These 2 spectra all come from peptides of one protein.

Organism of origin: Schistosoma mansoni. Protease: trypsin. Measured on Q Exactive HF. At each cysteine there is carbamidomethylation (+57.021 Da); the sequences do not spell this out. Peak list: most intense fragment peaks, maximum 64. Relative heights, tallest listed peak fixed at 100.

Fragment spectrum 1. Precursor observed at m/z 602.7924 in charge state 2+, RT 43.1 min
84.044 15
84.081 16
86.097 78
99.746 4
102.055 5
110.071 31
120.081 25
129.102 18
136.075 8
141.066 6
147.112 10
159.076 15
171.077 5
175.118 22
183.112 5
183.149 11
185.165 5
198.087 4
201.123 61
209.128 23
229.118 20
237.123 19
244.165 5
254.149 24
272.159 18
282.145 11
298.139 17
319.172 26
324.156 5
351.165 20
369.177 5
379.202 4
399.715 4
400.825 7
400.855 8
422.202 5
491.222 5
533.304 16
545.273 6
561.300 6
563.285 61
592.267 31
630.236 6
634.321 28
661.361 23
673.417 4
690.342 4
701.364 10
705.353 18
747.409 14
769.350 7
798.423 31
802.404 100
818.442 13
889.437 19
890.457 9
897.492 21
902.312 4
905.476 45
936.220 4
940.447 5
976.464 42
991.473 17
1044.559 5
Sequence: DLSSPLTGDGSR (confidence 99%)
Ions assigned: {"175.118": "y1", "319.172": "y3", "491.222": "y5", "592.267": "y6", "705.353": "y7", "802.404": "y8", "889.437": "y9", "976.464": "y10", "229.118": "b2", "298.139": "b3-H2O", "201.123": "a2", "254.149": "internal LTG-H2O", "272.159": "internal LTG", "86.097": "immonium L/I"}

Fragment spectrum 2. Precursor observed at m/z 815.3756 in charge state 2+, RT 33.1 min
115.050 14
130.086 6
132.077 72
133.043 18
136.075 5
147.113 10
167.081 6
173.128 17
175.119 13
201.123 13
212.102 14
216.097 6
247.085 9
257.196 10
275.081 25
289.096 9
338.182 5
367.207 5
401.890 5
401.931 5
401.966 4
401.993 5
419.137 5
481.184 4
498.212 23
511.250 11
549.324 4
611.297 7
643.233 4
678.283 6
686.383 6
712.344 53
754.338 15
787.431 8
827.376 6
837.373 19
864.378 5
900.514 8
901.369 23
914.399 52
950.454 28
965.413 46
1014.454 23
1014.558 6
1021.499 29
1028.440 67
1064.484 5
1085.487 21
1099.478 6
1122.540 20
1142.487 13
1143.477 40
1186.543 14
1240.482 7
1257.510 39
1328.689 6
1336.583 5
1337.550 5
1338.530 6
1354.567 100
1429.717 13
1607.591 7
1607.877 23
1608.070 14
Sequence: IDNTTAIM(ox)NENSYK (confidence 99%)
Ions assigned: {"147.113": "y1", "511.250": "y4", "754.338": "y6", "901.369": "y7", "1014.454": "y8", "1085.487": "y9", "1186.543": "y10", "130.086": "y1-NH3", "837.373": "y7-CH4SO", "950.454": "y8-CH4SO", "1021.499": "y9-CH4SO", "1122.540": "y10-CH4SO", "712.344": "b7-NH3", "201.123": "a2", "136.075": "immonium Y"}
Probably co-isolated: SLTGEQNLTHSTTLK [z=2] - y5 549.324, y6 686.383, y7 787.431, y8 900.514, y9 1014.558, y13 1429.717

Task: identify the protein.
CLASP_N domain-containing protein (A0A3Q0KPP7).

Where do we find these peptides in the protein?
DLSSPLTGDGSR (352-363), IDNTTAIMNENSYK (421-434).

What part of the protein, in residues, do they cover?
6% (26 of 444 residues).